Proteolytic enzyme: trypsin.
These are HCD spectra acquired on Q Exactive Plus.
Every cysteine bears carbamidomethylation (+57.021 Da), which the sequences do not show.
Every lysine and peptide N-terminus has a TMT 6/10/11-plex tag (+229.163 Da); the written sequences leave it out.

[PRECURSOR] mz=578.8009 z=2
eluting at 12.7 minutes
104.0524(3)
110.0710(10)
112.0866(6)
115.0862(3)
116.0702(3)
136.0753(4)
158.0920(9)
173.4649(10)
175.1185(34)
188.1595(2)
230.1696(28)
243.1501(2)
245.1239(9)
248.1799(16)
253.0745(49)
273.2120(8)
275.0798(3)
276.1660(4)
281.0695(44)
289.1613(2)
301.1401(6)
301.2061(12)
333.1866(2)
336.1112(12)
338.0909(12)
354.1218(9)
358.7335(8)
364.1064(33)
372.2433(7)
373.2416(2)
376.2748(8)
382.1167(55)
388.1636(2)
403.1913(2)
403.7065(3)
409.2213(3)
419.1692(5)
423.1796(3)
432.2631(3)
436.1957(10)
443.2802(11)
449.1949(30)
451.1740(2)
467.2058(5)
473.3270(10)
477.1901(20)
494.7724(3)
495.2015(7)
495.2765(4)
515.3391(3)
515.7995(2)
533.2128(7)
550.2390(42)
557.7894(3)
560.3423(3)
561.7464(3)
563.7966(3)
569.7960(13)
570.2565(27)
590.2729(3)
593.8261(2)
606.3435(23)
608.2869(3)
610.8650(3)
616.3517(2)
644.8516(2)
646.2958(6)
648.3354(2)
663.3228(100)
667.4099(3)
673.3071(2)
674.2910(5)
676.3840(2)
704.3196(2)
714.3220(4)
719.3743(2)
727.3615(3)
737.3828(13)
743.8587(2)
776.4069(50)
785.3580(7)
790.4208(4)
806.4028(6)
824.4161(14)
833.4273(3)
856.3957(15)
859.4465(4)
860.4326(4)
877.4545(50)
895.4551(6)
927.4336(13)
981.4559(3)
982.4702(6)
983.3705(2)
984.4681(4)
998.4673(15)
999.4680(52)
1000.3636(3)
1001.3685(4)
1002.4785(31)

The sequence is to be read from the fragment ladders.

The 2+ precursor at m/z 578.8009 corresponds to a neutral mass of 1155.587 Da.

Reading from the C-terminal end, the y series starts at water plus a proton (19.018):
y1 175.1185: +156.1007 = R
y3 333.1866: +158.0681 = possibly A + S, or G + T (order not shown)
y ion 714.3220: +381.1354 = a gap that this step does not resolve
y ion 785.3580: +71.0360 = A
y ion 856.3957: +71.0377 = A
Last y ion to whole peptide (MH+): 300.20 = A with the terminal +229.16

Beginning at a proton (1.007), read the b ions from the N-terminus:
b1 301.2061: +300.1988 = A with the terminal +229.16
b2 372.2433: +71.0372 = A
b3 443.2802: +71.0369 = A
b4 606.3435: +163.0633 = Y
b5 737.3828: +131.0393 = M
b6 824.4161: +87.0333 = S
b7 895.4551: +71.0390 = A
Subtracting water and the last b ion from MH+: 243.13 = possibly R + S (order not shown)

Between the cleavages of b 895.4551 and y 175.1185, by the precursor mass: 87.03 = S

Spectrum assigned to AAAYMSASR (calc. 1155.591 Da).

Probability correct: 0.99
Fragment annotation: 175.1185 y1 | 333.1866 y3 | 714.3220 y6 | 785.3580 y7 | 856.3957 y8 | 301.2061 b1 | 372.2433 b2 | 443.2802 b3 | 606.3435 b4 | 737.3828 b5 | 824.4161 b6 | 895.4551 b7 | 158.0920 y1-17 | 245.1239 y2-17 | 403.1913 y4-17 | 719.3743 b5-18 | 806.4028 b6-18 | 273.2120 a1 | 569.7960 prec-18^2 | 104.0524 immonium M | 112.0866 immonium R-17 | 136.0753 immonium Y | 230.1696 whole tag